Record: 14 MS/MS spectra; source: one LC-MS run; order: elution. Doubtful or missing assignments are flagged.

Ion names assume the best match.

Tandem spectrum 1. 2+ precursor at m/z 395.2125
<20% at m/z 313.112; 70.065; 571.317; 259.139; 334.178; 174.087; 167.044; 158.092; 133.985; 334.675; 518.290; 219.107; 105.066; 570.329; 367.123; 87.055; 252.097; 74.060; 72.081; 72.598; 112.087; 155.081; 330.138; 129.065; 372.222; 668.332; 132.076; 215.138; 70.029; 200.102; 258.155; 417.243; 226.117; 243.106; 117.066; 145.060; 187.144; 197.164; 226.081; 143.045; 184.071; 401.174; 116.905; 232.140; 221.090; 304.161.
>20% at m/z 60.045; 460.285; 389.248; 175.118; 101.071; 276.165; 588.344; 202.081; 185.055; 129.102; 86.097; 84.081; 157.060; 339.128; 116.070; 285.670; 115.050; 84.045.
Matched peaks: 175.118 -> y1 +R, 276.165 -> y2 +T, 389.248 -> y3 +L, 460.285 -> y4 +A, 588.344 -> y5 +Q, 202.081 -> b2 +SN, 330.138 -> b3 +Q, 401.174 -> b4 +A, 158.092 -> y1-NH3, 258.155 -> y2-H2O, 259.139 -> y2-NH3, 372.222 -> y3-NH3, 570.329 -> y5-H2O, 571.317 -> y5-NH3, 285.670 -> y5-H2O++, 184.071 -> b2-H2O, 185.055 -> b2-NH3, 313.112 -> b3-NH3, 60.045 -> a1, 174.087 -> a2, 187.144 -> int LT-CO, 200.102 -> int QA, 215.138 -> int LT, 243.106 -> int NQ, 74.060 -> imm T, 84.045 -> imm Q-NH3, 86.097 -> imm L/I, 87.055 -> imm N, 101.071 -> imm Q, 112.087 -> imm R-NH3
Ranking:
- SNQALTR 99%
Mods: none
Elemental formula: C31H56N12O12
Mass error: -4.6 ppm
Bond coverage: 5 of 6
Precursor neutral mass: 788.410 Da

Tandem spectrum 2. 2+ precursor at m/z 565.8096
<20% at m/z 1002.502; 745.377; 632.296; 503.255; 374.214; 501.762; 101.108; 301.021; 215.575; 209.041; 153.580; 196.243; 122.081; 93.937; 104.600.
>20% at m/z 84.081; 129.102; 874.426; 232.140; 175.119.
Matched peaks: 175.119 -> y1 +R, 374.214 -> y3 +AQ, 503.255 -> y4 +E, 632.296 -> y5 +E, 745.377 -> y6 +L, 874.426 -> y7 +E, 1002.502 -> y8 +K, 501.762 -> y8++, 101.108 -> a1, 84.081 -> imm K-NH3
Ranking:
- KKELEEAQR 99%
Mods: none
Elemental formula: C47H83N15O17
Mass error: -4.0 ppm
Bond coverage: 7 of 8
Precursor neutral mass: 1129.605 Da

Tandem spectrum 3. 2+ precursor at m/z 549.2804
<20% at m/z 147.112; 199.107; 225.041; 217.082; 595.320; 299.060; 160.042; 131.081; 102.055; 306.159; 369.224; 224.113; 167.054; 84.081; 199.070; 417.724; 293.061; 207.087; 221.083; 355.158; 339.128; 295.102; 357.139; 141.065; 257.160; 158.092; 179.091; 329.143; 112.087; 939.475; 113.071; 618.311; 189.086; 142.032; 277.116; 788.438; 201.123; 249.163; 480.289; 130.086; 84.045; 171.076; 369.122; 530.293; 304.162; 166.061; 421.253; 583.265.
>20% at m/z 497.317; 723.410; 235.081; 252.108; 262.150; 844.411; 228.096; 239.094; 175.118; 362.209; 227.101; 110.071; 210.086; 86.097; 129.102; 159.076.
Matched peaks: 147.112 -> y1 +K, 497.317 -> y4 +PPR, 723.410 -> y6 +PE, 362.209 -> y6++, 939.475 -> y8 +SE, 159.076 -> b2 +GT, 129.102 -> y1-H2O, 130.086 -> y1-NH3, 480.289 -> y4-NH3, 417.724 -> y7-H2O++, 141.065 -> b2-H2O, 228.096 -> b3-H2O, 357.139 -> b4-H2O, 131.081 -> a2, 84.045 -> imm E-H2O, 84.081 -> imm K-NH3, 102.055 -> imm E, 112.087 -> imm R-NH3
Ranking:
- GTSEPEPPRK 90%
Mods: none
Elemental formula: C46H76N14O17
Mass error: -4.6 ppm
Bond coverage: 4 of 9
Precursor neutral mass: 1096.546 Da

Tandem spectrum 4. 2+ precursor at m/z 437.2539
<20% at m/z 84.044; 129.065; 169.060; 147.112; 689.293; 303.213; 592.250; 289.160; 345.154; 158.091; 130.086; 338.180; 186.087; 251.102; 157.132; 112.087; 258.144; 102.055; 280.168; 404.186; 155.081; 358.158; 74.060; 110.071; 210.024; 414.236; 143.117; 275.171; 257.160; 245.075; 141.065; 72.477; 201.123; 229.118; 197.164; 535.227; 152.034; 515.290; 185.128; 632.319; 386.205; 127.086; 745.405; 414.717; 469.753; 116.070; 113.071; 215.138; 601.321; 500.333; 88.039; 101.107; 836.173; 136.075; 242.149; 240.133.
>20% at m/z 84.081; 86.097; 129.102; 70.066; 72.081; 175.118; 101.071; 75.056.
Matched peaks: 147.112 -> y1 +K, 275.171 -> y2 +Q, 632.319 -> y5 +DEI, 745.405 -> y6 +L, 129.102 -> y1-H2O, 130.086 -> y1-NH3, 257.160 -> y2-H2O, 258.144 -> y2-NH3, 101.107 -> a1, 84.044 -> imm E-H2O, 84.081 -> imm K-NH3, 86.097 -> imm L/I, 88.039 -> imm D, 101.071 -> imm Q, 102.055 -> imm E
Ranking:
- KLDEIQK 90%
Mods: none
Elemental formula: C38H68N10O13
Mass error: -4.0 ppm
Bond coverage: 4 of 6
Precursor neutral mass: 872.493 Da

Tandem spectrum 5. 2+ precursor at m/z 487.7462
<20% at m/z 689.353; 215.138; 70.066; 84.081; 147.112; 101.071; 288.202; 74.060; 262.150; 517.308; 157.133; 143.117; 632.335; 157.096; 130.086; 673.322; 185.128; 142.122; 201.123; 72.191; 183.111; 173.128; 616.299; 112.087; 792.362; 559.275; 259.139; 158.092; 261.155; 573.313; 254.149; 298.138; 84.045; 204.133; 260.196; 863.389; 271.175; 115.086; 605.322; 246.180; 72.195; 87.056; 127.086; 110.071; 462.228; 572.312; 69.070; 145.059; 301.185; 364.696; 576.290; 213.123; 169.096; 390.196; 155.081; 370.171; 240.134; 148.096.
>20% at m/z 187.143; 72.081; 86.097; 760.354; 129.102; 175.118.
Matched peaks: 175.118 -> y1 +R, 262.150 -> y2 +S, 462.228 -> y4 +AE, 559.275 -> y5 +P, 616.299 -> y6 +G, 673.322 -> y7 +G, 760.354 -> y8 +S, 215.138 -> b2 +TI, 158.092 -> y1-NH3, 74.060 -> a1, 187.143 -> a2, 127.086 -> int GP-CO, 145.059 -> int SG, 155.081 -> int GP, 169.096 -> int PA, 173.128 -> int IS-CO, 183.111 -> int IS-H2O, 201.123 -> int IS, 298.138 -> int PAE, 70.066 -> imm P, 84.045 -> imm E-H2O, 86.097 -> imm L/I, 112.087 -> imm R-NH3
Ranking:
- TISGGPAESR 99%
Mods: none
Elemental formula: C39H67N13O16
Mass error: -5.2 ppm
Bond coverage: 7 of 9
Precursor neutral mass: 973.478 Da

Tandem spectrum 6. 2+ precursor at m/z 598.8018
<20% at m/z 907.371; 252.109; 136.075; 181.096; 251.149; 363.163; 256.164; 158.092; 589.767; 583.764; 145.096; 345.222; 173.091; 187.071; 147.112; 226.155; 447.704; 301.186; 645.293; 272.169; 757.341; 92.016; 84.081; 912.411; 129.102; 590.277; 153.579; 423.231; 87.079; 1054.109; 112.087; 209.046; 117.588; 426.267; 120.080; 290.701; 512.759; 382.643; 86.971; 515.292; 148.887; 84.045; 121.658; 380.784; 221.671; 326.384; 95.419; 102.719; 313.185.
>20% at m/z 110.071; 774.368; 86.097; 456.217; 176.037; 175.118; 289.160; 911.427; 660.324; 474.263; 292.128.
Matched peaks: 175.118 -> y1 +R, 345.222 -> y3 +VA, 474.263 -> y4 +E, 660.324 -> y6 +AD, 774.368 -> y7 +N, 911.427 -> y8 +H, 456.217 -> y8++, 512.759 -> y9++ +L, 173.091 -> b2 +AT, 423.231 -> b4 +LH, 158.092 -> y1-NH3, 757.341 -> y7-NH3, 447.704 -> y8-NH3++, 145.096 -> a2, 187.071 -> int AD, 251.149 -> int LH, 252.109 -> int HN, 84.045 -> imm E-H2O, 86.097 -> imm L/I, 110.071 -> imm H, 112.087 -> imm R-NH3
Ranking:
- ATLHNADEVAR 99%
Mods: none
Elemental formula: C49H81N17O18
Mass error: -4.6 ppm
Bond coverage: 7 of 10
Precursor neutral mass: 1195.589 Da

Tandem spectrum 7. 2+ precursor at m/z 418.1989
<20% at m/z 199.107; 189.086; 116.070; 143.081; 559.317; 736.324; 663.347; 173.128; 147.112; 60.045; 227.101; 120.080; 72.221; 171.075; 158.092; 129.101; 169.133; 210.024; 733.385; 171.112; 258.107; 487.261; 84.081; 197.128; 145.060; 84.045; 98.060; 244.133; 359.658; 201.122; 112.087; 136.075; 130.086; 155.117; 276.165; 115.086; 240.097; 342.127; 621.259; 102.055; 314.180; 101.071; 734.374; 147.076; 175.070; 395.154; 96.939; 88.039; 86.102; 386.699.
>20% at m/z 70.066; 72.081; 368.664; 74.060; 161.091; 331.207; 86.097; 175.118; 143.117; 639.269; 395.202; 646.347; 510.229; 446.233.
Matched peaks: 175.118 -> y1 +R, 395.202 -> y3 +GY, 510.229 -> y4 +D, 639.269 -> y5 +E, 736.324 -> y6 +P, 368.664 -> y6++, 197.128 -> b2 +VP, 158.092 -> y1-NH3, 621.259 -> y5-H2O, 359.658 -> y6-H2O++, 169.133 -> a2, 199.107 -> int PE-CO, 227.101 -> int PE, 342.127 -> int PED, 70.066 -> imm P, 72.081 -> imm V, 84.045 -> imm E-H2O, 88.039 -> imm D, 102.055 -> imm E, 112.087 -> imm R-NH3, 136.075 -> imm Y
Ranking:
- VPEDGYR 95%
Mods: none
Elemental formula: C36H54N10O13
Mass error: -4.7 ppm
Bond coverage: 5 of 6
Precursor neutral mass: 834.383 Da
Probable second peptide in the scan: TSSLDGVR (2+), giving 189.086 -> b2, 331.207 -> y3, 446.233 -> y4, 559.317 -> y5, 646.347 -> y6, 733.385 -> y7

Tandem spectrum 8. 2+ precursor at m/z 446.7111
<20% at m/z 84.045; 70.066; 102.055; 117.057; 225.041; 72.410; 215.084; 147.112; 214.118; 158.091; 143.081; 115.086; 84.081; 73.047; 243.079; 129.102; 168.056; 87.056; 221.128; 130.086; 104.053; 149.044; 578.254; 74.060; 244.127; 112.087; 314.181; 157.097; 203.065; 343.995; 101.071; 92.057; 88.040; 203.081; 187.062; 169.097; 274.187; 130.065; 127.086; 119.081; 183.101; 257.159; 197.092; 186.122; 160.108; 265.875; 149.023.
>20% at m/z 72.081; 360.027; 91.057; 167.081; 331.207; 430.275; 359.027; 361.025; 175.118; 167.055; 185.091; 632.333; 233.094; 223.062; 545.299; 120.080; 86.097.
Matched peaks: 175.118 -> y1 +R, 274.187 -> y2 +V, 331.207 -> y3 +G, 430.275 -> y4 +V, 545.299 -> y5 +D, 632.333 -> y6 +S, 158.091 -> y1-NH3, 257.159 -> y2-NH3, 314.181 -> y3-NH3, 243.079 -> b2-H2O, 102.055 -> a1, 233.094 -> a2, 72.081 -> imm V, 84.045 -> imm E-H2O, 88.040 -> imm D, 104.053 -> imm M, 112.087 -> imm R-NH3
Ranking:
- EMSDVGVR 99%
Mods: none
Elemental formula: C35H61N11O14S
Mass error: -4.9 ppm
Bond coverage: 6 of 7
Precursor neutral mass: 891.408 Da

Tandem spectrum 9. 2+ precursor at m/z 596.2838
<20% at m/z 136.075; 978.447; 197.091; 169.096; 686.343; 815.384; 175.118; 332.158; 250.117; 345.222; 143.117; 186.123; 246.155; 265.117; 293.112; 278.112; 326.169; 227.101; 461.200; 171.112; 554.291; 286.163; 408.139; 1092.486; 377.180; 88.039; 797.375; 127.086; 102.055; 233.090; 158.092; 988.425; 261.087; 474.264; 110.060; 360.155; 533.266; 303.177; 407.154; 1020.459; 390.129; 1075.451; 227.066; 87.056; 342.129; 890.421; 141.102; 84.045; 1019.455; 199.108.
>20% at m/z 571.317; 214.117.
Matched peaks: 175.118 -> y1 +R, 246.155 -> y2 +A, 345.222 -> y3 +V, 474.264 -> y4 +E, 571.317 -> y5 +P, 286.163 -> y5++, 686.343 -> y6 +D, 815.384 -> y7 +E, 978.447 -> y8 +Y, 1092.486 -> y9 +N, 214.117 -> b2 +VN, 377.180 -> b3 +Y, 158.092 -> y1-NH3, 554.291 -> y5-NH3, 797.375 -> y7-H2O, 197.091 -> b2-NH3, 360.155 -> b3-NH3, 186.123 -> a2, 143.117 -> int VA-CO, 171.112 -> int VA, 199.108 -> int PE-CO, 227.101 -> int PE, 250.117 -> int NY-CO, 265.117 -> int YE-CO, 278.112 -> int NY, 293.112 -> int YE, 326.169 -> int PEV, 342.129 -> int EDP, 390.129 -> int YED-H2O, 407.154 -> int NYE, 408.139 -> int YED, 84.045 -> imm E-H2O, 87.056 -> imm N, 88.039 -> imm D, 102.055 -> imm E, 136.075 -> imm Y
Ranking:
- VNYEDPEVAR 99%
Mods: none
Elemental formula: C51H78N14O19
Mass error: -3.1 ppm
Bond coverage: 9 of 9
Precursor neutral mass: 1190.553 Da

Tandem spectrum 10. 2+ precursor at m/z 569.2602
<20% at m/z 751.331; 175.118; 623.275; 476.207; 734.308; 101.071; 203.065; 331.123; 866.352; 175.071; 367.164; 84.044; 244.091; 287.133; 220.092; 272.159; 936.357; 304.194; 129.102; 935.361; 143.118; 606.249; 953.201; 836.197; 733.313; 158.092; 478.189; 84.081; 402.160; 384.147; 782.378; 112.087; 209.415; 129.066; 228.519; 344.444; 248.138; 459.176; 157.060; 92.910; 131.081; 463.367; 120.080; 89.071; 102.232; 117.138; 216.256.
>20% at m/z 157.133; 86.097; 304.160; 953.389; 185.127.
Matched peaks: 175.118 -> y1 +R, 304.160 -> y2 +E, 476.207 -> y4 +GD, 623.275 -> y5 +F, 751.331 -> y6 +Q, 866.352 -> y7 +D, 953.389 -> y8 +S, 185.127 -> b2 +AI, 272.159 -> b3 +S, 158.092 -> y1-NH3, 287.133 -> y2-NH3, 402.160 -> y3-NH3, 459.176 -> y4-NH3, 606.249 -> y5-NH3, 734.308 -> y6-NH3, 367.164 -> y6-H2O++, 936.357 -> y8-NH3, 157.133 -> a2, 175.071 -> int SD-CO, 203.065 -> int SD, 244.091 -> int DQ, 331.123 -> int SDQ, 478.189 -> int SDQF, 84.044 -> imm E-H2O, 86.097 -> imm L/I, 101.071 -> imm Q, 112.087 -> imm R-NH3, 120.080 -> imm F
Ranking:
- AISDQFGDER 99%
Mods: none
Elemental formula: C47H72N14O19
Mass error: -3.5 ppm
Bond coverage: 7 of 9
Precursor neutral mass: 1136.506 Da

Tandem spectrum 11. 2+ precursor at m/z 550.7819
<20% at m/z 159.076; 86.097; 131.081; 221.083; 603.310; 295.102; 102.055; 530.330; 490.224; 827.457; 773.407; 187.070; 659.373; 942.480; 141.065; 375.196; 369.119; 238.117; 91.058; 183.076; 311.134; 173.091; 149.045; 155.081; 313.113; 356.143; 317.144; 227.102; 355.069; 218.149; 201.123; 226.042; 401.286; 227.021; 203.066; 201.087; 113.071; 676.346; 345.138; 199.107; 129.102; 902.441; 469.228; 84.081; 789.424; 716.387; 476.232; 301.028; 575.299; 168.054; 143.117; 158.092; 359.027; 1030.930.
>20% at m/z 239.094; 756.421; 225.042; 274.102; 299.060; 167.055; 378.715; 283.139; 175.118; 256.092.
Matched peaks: 175.118 -> y1 +R, 401.286 -> y3 +IL, 530.330 -> y4 +E, 659.373 -> y5 +E, 756.421 -> y6 +P, 378.715 -> y6++, 827.457 -> y7 +A, 942.480 -> y8 +D, 159.076 -> b2 +AS, 274.102 -> b3 +D, 345.138 -> b4 +A, 158.092 -> y1-NH3, 141.065 -> b2-H2O, 256.092 -> b3-H2O, 131.081 -> a2, 317.144 -> a4, 356.143 -> int PEE, 469.228 -> int PEEI, 86.097 -> imm L/I, 102.055 -> imm E
Ranking:
- ASDAPEEILR 99%
Mods: none
Elemental formula: C46H77N13O18
Mass error: -1.5 ppm
Bond coverage: 7 of 9
Precursor neutral mass: 1099.549 Da
Probable second peptide in the scan: EAEGLLDAER (2+), giving 201.087 -> b2, 375.196 -> y3, 490.224 -> y4, 603.310 -> y5, 716.387 -> y6, 773.407 -> y7

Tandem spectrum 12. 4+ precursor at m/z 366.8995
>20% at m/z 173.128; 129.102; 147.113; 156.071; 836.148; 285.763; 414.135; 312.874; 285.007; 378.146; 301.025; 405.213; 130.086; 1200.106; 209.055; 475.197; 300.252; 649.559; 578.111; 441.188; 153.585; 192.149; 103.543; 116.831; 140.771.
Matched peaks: none made
Ranking: no peptide assigned
Precursor neutral mass: 1463.569 Da

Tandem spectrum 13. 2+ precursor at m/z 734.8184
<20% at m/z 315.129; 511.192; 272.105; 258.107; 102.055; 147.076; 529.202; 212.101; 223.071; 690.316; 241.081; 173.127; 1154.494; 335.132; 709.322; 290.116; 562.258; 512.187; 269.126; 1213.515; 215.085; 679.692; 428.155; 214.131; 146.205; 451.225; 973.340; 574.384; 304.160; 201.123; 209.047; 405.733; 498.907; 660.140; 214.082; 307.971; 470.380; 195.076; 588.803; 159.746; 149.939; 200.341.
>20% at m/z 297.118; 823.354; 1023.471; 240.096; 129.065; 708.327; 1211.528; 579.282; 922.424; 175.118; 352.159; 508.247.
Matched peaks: 175.118 -> y1 +R, 304.160 -> y2 +E, 451.225 -> y3 +F, 508.247 -> y4 +G, 579.282 -> y5 +A, 708.327 -> y6 +E, 823.354 -> y7 +D, 922.424 -> y8 +V, 1023.471 -> y9 +T, 1154.494 -> y10 +M, 1211.528 -> y11 +G, 258.107 -> b2 +EQ, 315.129 -> b3 +G, 562.258 -> y5-NH3, 690.316 -> y6-H2O, 240.096 -> b2-H2O, 241.081 -> b2-NH3, 297.118 -> b3-H2O, 428.155 -> b4-H2O, 529.202 -> b5-H2O, 102.055 -> a1, 129.065 -> int AG, 173.127 -> int TV-CO, 201.123 -> int TV, 272.105 -> int GMT-H2O, 290.116 -> int GMT
Ranking:
- EQGMTVDEAGFER 99%
Mods: none
Elemental formula: C60H93N17O24S
Mass error: -5.3 ppm
Bond coverage: 11 of 12
Precursor neutral mass: 1467.622 Da

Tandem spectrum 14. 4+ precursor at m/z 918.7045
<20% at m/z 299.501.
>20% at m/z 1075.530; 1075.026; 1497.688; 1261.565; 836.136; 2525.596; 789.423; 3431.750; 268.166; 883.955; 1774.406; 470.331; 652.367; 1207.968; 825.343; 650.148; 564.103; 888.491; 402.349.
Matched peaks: 1261.565 -> y10, 1497.688 -> y12 +HV, 1075.026 -> y19++, 268.166 -> b3-H2O, 1075.530 -> y19++ isotope
Ranking:
- VVSLTDYGAFVELEPGVEGLVHVSEMSWTHEVR 60%
- something unlisted 40%
Precursor neutral mass: 3670.789 Da

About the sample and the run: Sample origin: Nitrospira moscoviensis. Experimental condition: run type: fraction series; strain: M-1; genome: NZ_CP011801.1; material: cells; medium: NOB mineral salts medium with nitrite; setting: membrane bioreactor, steady state; extract: soluble protein fraction, high pH reversed-phase fractionated; fraction: high pH fraction 1. The protease here was trypsin. MS instrument: Q Exactive.